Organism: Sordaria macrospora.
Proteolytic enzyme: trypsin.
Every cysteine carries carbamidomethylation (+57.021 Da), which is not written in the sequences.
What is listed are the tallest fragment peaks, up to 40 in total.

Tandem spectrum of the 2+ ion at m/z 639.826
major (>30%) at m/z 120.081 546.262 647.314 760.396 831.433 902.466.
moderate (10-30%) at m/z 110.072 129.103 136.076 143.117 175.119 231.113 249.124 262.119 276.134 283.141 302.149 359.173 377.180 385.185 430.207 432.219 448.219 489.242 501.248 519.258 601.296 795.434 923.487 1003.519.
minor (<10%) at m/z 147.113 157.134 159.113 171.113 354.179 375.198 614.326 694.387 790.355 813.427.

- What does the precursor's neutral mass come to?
  Taking the proton mass 1.00728 off the m/z and then multiplying by 2 gives 1277.637 Da.

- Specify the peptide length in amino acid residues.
  It contains 15 residues.

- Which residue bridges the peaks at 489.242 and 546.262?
  Measured gap 57.020 versus residue mass 57.021: a match to glycine (G).

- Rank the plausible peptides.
  GAFTAALTGGGGNGK (very strong, 99%)

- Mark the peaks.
  120.081 Imm-F, 647.314 y8+, 831.433 y10+, 546.262 y7+, 760.396 y9+, 902.466 y11+, 1003.519 y12+, 129.103 y1-H2O+, 489.242 y6+, 430.207 b5-H2O+, 231.113 int FT-H2O, 249.124 int FT, 276.134 b3+, 501.248 b6-H2O+, 359.173 b4-H2O+, 377.180 b4+, 519.258 b6+, 432.219 y5+, 448.219 b5+, 375.198 y4+, 614.326 b7-H2O+, 813.427 y10-H2O+, 147.113 y1+

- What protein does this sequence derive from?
  Mitochondrial genome maintenance protein MGM101 (SMACR_00727, A0A8S8ZY26), residues 144 to 158.

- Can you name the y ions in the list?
  y1, y4, y5, y6, y7, y8, y9, y10, y11 and y12.

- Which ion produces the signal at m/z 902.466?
  m/z 902.466, ion y11+, the last 11 residues (AALTGGGGNGK), charge 1+.

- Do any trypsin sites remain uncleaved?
  Missed cleavages: none.